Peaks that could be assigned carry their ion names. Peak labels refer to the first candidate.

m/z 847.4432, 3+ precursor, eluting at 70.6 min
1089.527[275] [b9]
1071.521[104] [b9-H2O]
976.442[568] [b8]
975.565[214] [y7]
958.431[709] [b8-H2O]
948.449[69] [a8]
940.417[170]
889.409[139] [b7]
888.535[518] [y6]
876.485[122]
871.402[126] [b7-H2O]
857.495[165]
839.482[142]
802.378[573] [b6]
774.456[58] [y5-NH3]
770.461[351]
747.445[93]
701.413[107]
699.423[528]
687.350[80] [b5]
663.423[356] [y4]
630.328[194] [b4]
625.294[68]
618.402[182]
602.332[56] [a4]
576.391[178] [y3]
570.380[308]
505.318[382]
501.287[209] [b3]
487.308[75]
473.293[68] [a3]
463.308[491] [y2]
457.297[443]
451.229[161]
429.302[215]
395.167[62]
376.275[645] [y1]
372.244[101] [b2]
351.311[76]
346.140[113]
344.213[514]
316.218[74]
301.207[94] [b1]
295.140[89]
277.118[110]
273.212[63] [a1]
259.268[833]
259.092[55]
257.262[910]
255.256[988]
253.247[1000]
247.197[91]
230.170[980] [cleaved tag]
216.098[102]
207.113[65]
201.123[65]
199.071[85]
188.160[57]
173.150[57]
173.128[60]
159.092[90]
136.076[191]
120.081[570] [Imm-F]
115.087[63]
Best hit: [TMT6plex]-AAEEGDSSIFESLSPQSLSK[TMT6plex]
Est. probability: 99%
Modified residues: a TMT 6/10/11-plex tag on the N-terminus and a TMT 6/10/11-plex tag on K20
Chemical formula: C104[13C]8H180N24[15N]2O40
Calculated monoisotopic mass: 2539.3059 Da
Precursor mass error: +0.7 ppm
Source protein: 26S proteasome non-ATPase regulatory subunit 10 (KIW84_023754, A0A9D4YF07)
Residues: 71-90
Taxon: Pisum sativum
Observed mass: 2539.308 Da
Order taken from the database: F10-L13, P15-Q16

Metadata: Organism(s): Lathyrus oleraceus subsp. oleraceus. The digest was prepared with trypsin. The instrument was Q Exactive.